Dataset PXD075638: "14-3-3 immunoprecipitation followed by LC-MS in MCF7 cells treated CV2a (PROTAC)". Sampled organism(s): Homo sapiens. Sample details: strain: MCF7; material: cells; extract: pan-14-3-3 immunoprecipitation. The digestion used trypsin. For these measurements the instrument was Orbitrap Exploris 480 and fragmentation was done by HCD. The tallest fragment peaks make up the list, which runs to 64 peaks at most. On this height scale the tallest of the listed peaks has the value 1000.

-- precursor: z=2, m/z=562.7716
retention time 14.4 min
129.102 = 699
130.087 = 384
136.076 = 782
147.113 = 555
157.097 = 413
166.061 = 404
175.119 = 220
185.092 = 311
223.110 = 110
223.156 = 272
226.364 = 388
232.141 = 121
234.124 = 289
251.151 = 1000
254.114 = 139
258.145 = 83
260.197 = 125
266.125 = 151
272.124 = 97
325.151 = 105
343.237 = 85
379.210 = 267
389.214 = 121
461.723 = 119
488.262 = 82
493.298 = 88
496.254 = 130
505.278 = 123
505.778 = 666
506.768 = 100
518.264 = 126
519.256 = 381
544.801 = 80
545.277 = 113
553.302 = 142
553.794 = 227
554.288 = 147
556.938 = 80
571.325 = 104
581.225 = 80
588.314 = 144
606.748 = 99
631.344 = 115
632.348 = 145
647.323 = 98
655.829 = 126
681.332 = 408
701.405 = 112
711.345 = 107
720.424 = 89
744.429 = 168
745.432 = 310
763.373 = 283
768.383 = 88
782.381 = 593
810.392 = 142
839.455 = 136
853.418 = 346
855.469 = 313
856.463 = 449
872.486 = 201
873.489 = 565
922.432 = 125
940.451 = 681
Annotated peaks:
y1 +R	175.119
y4 +SSF	496.254
y6 +GQ	681.332
y7 +T	782.381
y8 +A	853.418
y9 +S	940.451
y10++ +P	519.256
b2 +SP	185.092
b3 +S	272.124
y9-H2O	922.432
y9-H2O++	461.723
b3-H2O	254.114
b4-H2O	325.151
a2	157.097
Possible identities:
* SPSATGQSSFR (prob. 99%)
Formula: C46H73N15O18; Calculated mass: 1123.5258 Da; Bond coverage: 7 of 10; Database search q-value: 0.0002; Measured neutral mass: 1123.529 Da; Order not fixed by the main ion series: G6-Q7, S8-F10
Further peaks fit a co-eluting peptide: LHQLLENQK [z=2] - y1 147.113, b2 251.151, b3 379.210, y3 389.214, y5 631.344, y6 744.429, y7 872.486